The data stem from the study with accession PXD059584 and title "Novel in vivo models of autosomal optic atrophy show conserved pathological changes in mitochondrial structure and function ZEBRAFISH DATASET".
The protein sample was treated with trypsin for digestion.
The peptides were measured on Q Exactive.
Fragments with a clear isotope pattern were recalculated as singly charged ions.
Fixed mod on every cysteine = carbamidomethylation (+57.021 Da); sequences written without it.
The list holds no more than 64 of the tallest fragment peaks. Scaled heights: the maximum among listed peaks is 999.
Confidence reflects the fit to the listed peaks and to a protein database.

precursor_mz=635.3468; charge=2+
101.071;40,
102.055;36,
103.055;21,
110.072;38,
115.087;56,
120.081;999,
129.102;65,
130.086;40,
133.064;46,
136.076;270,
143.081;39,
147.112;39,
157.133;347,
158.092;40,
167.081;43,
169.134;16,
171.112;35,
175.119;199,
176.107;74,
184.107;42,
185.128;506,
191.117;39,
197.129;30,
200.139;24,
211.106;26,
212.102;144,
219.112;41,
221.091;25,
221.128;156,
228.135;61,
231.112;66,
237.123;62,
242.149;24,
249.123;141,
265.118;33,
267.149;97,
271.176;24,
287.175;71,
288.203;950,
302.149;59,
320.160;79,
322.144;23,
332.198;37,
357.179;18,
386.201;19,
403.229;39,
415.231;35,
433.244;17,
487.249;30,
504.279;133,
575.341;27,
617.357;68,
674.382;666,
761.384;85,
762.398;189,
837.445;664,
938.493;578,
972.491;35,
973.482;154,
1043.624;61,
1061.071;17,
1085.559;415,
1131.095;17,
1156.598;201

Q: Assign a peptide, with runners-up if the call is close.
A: IAFTYGITDLR
ID confidence: very strong
Competing matches: -

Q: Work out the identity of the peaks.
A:
120.081	Imm-F
288.203	y2+
674.382	y6+
837.445	y7+
938.493	y8+
185.128	b2+
1085.559	y9+
157.133	a2+
136.076	Imm-Y
1156.598	y10+
175.119	y1+
221.128	int FT-CO
249.123	int FT
504.279	y4+
320.160	int AFT
617.357	y5+
231.112	int FT-H2O
237.123	int TY-CO
302.149	int AFT-H2O
219.112	int AF
158.092	y1-NH3+
191.117	int AF-CO
403.229	y3+
332.198	b3+
171.112	int GI
415.231	b4-H2O+
265.118	int TY
487.249	y4-NH3+
221.091	int YG
271.176	y2-NH3+
386.201	y3-NH3+
433.244	b4+